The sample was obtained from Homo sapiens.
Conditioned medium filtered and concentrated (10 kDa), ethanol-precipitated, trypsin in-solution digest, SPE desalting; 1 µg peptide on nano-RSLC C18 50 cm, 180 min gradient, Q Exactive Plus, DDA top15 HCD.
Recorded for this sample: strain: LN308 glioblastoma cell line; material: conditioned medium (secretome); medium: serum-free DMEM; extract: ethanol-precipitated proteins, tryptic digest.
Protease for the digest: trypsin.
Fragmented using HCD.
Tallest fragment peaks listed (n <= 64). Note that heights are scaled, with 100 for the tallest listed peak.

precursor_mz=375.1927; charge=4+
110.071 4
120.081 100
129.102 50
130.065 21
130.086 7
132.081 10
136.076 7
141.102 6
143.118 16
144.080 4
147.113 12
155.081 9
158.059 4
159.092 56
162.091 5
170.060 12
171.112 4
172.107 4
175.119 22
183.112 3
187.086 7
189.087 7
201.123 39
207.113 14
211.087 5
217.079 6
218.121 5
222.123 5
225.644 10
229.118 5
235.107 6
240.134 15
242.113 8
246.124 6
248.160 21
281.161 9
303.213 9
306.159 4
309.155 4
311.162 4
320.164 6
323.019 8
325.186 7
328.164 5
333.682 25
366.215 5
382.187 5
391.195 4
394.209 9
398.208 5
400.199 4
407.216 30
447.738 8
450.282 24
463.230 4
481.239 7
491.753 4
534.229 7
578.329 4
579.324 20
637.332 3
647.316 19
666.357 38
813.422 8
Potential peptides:
#1 EKPGSWFSEFKR (prob. 99%)
Modifications: none
Chemical formula: C70H100N18O19
Monoisotopic mass: 1496.7412 Da
Precursor mass error: +0.3 ppm
Explained intensity: 53%
Backbone bonds with an ion: 6 of 11
Protein match: Collagen alpha-1(XI) chain (COL11A1, P12107)
Position in protein: 1666-1677
Measured neutral mass: 1496.742 Da
Order not shown by the fragments: E1-W6
Labelled peaks: imm(F) = 120.08, internal-PG = 155.08, imm(W) = 159.09, y1 = 175.12, internal-FS-28 = 207.11, y3^2 = 225.64, internal-FS = 235.11, b2-18 = 240.13, internal-PGS = 242.11, y4-18^2 = 281.16, y2 = 303.21, y5^2 = 333.68, b4-18 = 394.21, y6-18^2 = 398.21, y6^2 = 407.22, y3 = 450.28, b5-18 = 481.24, y4 = 579.32, y5 = 666.36, y6 = 813.42